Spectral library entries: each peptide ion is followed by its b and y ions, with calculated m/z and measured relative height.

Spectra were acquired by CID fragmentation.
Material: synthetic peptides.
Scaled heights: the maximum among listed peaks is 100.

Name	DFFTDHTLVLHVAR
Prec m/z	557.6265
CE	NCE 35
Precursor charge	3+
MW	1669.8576
1189.589: 3.0 "b10", 1076.505: 5.0 "b9", 977.436: 3.0 "b8", 908.568: 1.0 "y8", 864.352: 1.0 "b7",
807.520: 3.0 "y7", 778.423: 2.0 "y13++", 763.305: 2.0 "b6", 748.880: 2.0 "b13++", 713.362: 5.0 "b12++",
704.888: 100.0 "y12++", 694.436: 6.0 "y6", 663.828: 11.0 "b11++", 631.354: 41.0 "y11++", 626.246: 2.0 "b5",
595.367: 12.0 "y5", 580.830: 5.0 "y10++", 538.756: 23.0 "b9++", 523.317: 17.0 "y9++", 511.219: 7.0 "b4",
489.222: 1.0 "b8++", 482.283: 16.0 "y4", 454.787: 3.0 "y8++", 410.171: 5.0 "b3", 404.264: 2.0 "y7++",
382.156: 2.0 "b6++", 347.722: 2.0 "y6++", 345.224: 8.0 "y3", 298.187: 4.0 "y5++", 263.103: 12.0 "b2",
246.156: 3.0 "y2", 241.645: 6.0 "y4++", 175.119: 5.0 "y1"

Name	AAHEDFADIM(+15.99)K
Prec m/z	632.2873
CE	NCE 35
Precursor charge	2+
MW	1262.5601
1121.493: 2.0 "y9", 1117.462: 10.0 "b10", 984.434: 31.0 "y8", 970.427: 12.0 "b9", 857.342: 42.0 "b8",
855.392: 32.0 "y7", 742.315: 14.0 "b7", 740.365: 18.0 "y6", 671.278: 9.0 "b6", 596.769: 7.0 "y10++",
593.296: 11.0 "y5", 561.250: 100.0 "y9++", 559.235: 3.0 "b10++", 524.210: 20.0 "b5", 522.259: 13.0 "y4",
485.717: 2.0 "b9++", 409.183: 18.0 "b4", 407.232: 32.0 "y3", 294.148: 10.0 "y2", 280.140: 18.0 "b3",
262.609: 2.0 "b5++"

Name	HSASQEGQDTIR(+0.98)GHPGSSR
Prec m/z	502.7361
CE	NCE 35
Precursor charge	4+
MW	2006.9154
940.375: 1.0 "b9", 856.901: 2.0 "y16++", 830.377: 2.0 "b16++", 825.349: 4.0 "b8", 813.385: 1.0 "y15++",
753.340: 23.0 "b14++", 749.356: 13.0 "y14++", 697.290: 12.0 "b7", 684.811: 42.0 "b13++", 656.300: 34.0 "b12++",
640.269: 31.0 "b6", 624.293: 13.0 "y18+++", 611.942: 3.0 "b18+++", 595.282: 12.0 "y17+++", 592.294: 100.0 "y11++",
577.757: 5.0 "b11++", 571.603: 5.0 "y16+++", 553.921: 3.0 "b16+++", 542.592: 2.0 "y15+++", 534.781: 47.0 "y10++",
521.215: 24.0 "b10++", 511.226: 19.0 "b5", 484.257: 42.0 "y9++", 470.691: 19.0 "b9++", 456.876: 31.0 "b13+++",
437.869: 16.0 "b12+++", 427.715: 24.0 "y8++", 413.178: 23.0 "b8++", 406.204: 11.0 "y4", 395.199: 12.0 "y11+++",
383.167: 8.0 "b4", 356.856: 11.0 "y10+++", 349.183: 38.0 "y3", 323.174: 3.0 "y9+++", 320.662: 21.0 "y6++",
296.135: 3.0 "b3", 262.151: 1.0 "y2", 256.117: 4.0 "b5++", 252.132: 34.0 "y5++", 225.098: 3.0 "b2",
214.110: 1.0 "y6+++", 175.119: 4.0 "y1"

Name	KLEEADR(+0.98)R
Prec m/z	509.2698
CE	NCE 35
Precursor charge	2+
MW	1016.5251
889.437: 19.0 "y7", 843.421: 2.0 "b7", 776.353: 20.0 "y6", 686.336: 100.0 "b6", 647.311: 7.0 "y5",
571.309: 1.0 "b5", 518.268: 3.0 "y4", 500.271: 59.0 "b4", 447.231: 3.0 "y3", 445.222: 3.0 "y7++",
371.229: 4.0 "b3", 332.204: 70.0 "y2", 242.186: 6.0 "b2", 175.119: 23.0 "y1"

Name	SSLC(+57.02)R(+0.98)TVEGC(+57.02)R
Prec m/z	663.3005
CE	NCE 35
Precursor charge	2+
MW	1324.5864
1151.530: 11.0 "y9", 1038.446: 16.0 "y8", 991.451: 4.0 "b9", 934.430: 24.0 "b8", 878.415: 30.0 "y7",
805.387: 15.0 "b7", 721.330: 84.0 "y6", 706.319: 5.0 "b6", 620.282: 44.0 "y5", 605.271: 12.0 "b5",
576.245: 43.0 "b10++", 521.214: 100.0 "y4", 519.726: 38.0 "y8++", 448.186: 17.0 "b4", 392.171: 81.0 "y3",
335.150: 10.0 "y2", 288.155: 2.0 "b3"

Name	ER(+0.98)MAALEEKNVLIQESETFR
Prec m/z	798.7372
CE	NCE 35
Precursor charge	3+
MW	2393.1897
1498.793: 5.0 "b13", 1463.785: 2.0 "y12", 1385.709: 6.0 "b12", 1335.690: 2.0 "y11", 1272.625: 8.0 "b11",
1221.647: 2.0 "y10", 1173.557: 1.0 "b10", 1133.081: 1.0 "y19++", 1122.579: 32.0 "y9", 1110.546: 4.0 "b19++",
1059.514: 2.0 "b9", 1054.538: 67.0 "y18++", 1037.012: 11.0 "b18++", 1009.495: 68.0 "y8", 989.018: 39.0 "y17++",
986.488: 13.0 "b17++", 953.499: 35.0 "y16++", 931.419: 5.0 "b8", 921.967: 7.0 "b16++", 917.981: 34.0 "y15++",
896.411: 100.0 "y7", 878.451: 41.0 "b15++", 861.439: 32.0 "y14++", 813.930: 7.0 "b14++", 768.352: 70.0 "y6",
749.900: 39.0 "b13++", 732.396: 8.0 "y12++", 693.358: 31.0 "b12++", 673.334: 7.0 "b6", 668.349: 2.0 "y11++",
639.310: 67.0 "y5", 636.816: 26.0 "b11++", 611.327: 2.0 "y10++", 587.282: 5.0 "b10++", 561.793: 7.0 "y9++",
560.250: 4.0 "b5", 552.278: 22.0 "y4", 530.261: 2.0 "b9++", 505.251: 14.0 "y8++", 489.213: 4.0 "b4",
448.709: 11.0 "y7++", 423.235: 19.0 "y3", 418.175: 4.0 "b3", 322.187: 7.0 "y2", 287.135: 2.0 "b2"

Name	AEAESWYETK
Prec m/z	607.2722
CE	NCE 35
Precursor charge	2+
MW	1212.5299
1067.432: 17.0 "b9", 1013.457: 17.0 "y8", 966.384: 31.0 "b8", 942.420: 5.0 "y7", 837.341: 31.0 "b7",
813.378: 9.0 "y6", 726.346: 100.0 "y5", 674.278: 34.0 "b6", 571.754: 4.0 "y9++", 540.266: 83.0 "y4",
507.232: 3.0 "y8++", 488.199: 37.0 "b5", 401.167: 3.0 "b4", 377.203: 40.0 "y3", 363.676: 1.0 "y5++",
272.124: 4.0 "b3", 248.160: 21.0 "y2", 201.087: 12.0 "b2"

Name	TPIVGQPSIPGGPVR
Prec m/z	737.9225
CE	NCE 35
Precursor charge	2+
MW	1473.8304
1300.726: 4.0 "b14", 1276.737: 5.0 "y13", 1163.653: 16.0 "y12", 1104.605: 3.0 "b12", 1064.585: 49.0 "y11",
1047.583: 8.0 "b11", 1007.563: 7.0 "y10", 990.562: 2.0 "b10", 893.509: 34.0 "b9", 879.505: 100.0 "y9",
782.452: 4.0 "y8", 695.420: 4.0 "y7", 693.393: 14.0 "b7", 687.399: 2.0 "y14++", 638.872: 3.0 "y13++",
596.340: 30.0 "b6", 582.336: 61.0 "y6", 485.283: 7.0 "y5", 468.282: 5.0 "b5", 411.260: 8.0 "b4",
391.730: 1.0 "y8++", 371.240: 4.0 "y3", 312.192: 5.0 "b3"

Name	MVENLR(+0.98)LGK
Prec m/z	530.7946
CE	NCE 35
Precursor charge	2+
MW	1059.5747
929.541: 12.0 "y8", 914.476: 8.0 "b8", 857.455: 12.0 "b7", 830.473: 100.0 "y7", 744.371: 11.0 "b6",
701.430: 30.0 "y6", 587.286: 21.0 "b5", 474.303: 26.0 "y4", 465.274: 8.0 "y8++", 457.742: 2.0 "b8++",
415.740: 4.0 "y7++", 360.159: 9.0 "b3", 351.219: 1.0 "y6++", 317.218: 23.0 "y3", 231.116: 32.0 "b2",
204.134: 15.0 "y2"

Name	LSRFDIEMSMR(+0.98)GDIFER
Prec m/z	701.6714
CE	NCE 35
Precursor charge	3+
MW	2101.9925
1210.559: 6.0 "b10", 1111.520: 5.0 "y9", 1079.519: 12.0 "b9", 1024.488: 3.0 "y8", 995.461: 2.0 "y16++",
992.487: 14.0 "b8", 964.948: 19.0 "b16++", 900.426: 15.0 "b15++", 893.448: 24.0 "y7", 873.895: 6.0 "y14++",
861.446: 15.0 "b7", 826.892: 28.0 "b14++", 800.361: 2.0 "y13++", 770.350: 19.0 "b13++", 742.847: 4.0 "y12++",
736.362: 100.0 "y6", 732.404: 7.0 "b6", 712.837: 2.0 "b12++", 686.305: 10.0 "y11++", 684.326: 85.0 "b11++",
679.341: 28.0 "y5", 621.784: 9.0 "y10++", 619.320: 12.0 "b5", 605.783: 25.0 "b10++", 564.314: 13.0 "y4",
556.264: 12.0 "y9++", 540.263: 13.0 "b9++", 512.748: 9.0 "y8++", 504.293: 9.0 "b4", 496.747: 7.0 "b8++",
451.230: 35.0 "y3", 447.227: 10.0 "y7++", 431.227: 1.0 "b7++", 368.685: 1.0 "y6++", 357.224: 1.0 "b3",
340.174: 2.0 "y5++", 310.164: 2.0 "b5++", 304.162: 10.0 "y2"